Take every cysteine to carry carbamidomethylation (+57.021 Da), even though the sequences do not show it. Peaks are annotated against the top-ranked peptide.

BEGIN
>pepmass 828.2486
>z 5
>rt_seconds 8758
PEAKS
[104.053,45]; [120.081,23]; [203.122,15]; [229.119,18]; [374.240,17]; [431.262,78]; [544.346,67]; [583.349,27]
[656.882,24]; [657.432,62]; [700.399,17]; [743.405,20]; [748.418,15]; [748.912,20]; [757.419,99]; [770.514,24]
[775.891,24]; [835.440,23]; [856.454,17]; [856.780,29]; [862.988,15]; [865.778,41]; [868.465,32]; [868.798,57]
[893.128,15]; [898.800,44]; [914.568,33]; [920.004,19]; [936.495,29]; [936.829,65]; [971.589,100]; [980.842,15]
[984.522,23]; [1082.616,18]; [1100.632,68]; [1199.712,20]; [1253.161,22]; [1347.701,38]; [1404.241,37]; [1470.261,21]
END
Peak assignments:
- y3 +NLK, 374.240
- y4 +G, 431.262
- y5 +L, 544.346
- y6 +L, 657.432
- y7 +L, 770.514
- y9 +SG, 914.568
- y10 +G, 971.589
- y11 +E, 1100.632
- b10^2, 583.349
- b11^2 +F, 656.882
- b12^2 +S, 700.399
- b13^2 +N, 757.419
- b16^2 +PLD, 920.004
- b17^2 +E, 984.522
- b22^3, 865.778
- b23^2 +V, 1347.701
- b23^3, 898.800
- b24^2 +L, 1404.241
- b24^3, 936.495
- y11-H2O, 1082.616
- b2-NH3^2, 120.081
- b13-H2O^2, 748.418
- b13-NH3^2, 748.912
- LD internal, 229.119
- immonium M, 104.053
- b24^3 M+1, 936.829
First choice: VRKPVNVQMLFSNPLDEPVRDCVLMVEGSGLLLGNLK
Posterior probability: 99%
Other contenders: none in contention
Modifications: only the fixed ones
Molecular formula: C182H306N50O53S3
Precursor mass error: +2.8 ppm
Species: Homo sapiens
Precursor neutral mass: 4136.207 Da
Residues whose order the peaks leave open: V1-L10, P14-D16, P18-C22, M25-V26, S29-G30, N35-K37

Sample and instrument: Sample origin: Homo sapiens. Sample details: material: stimulated saliva; extract: LysC and trypsin digest; method: nano-LC C18 reversed phase, Q Exactive HF, top12 DDA HCD. The sample was digested using trypsin. Ions fragmented via HCD.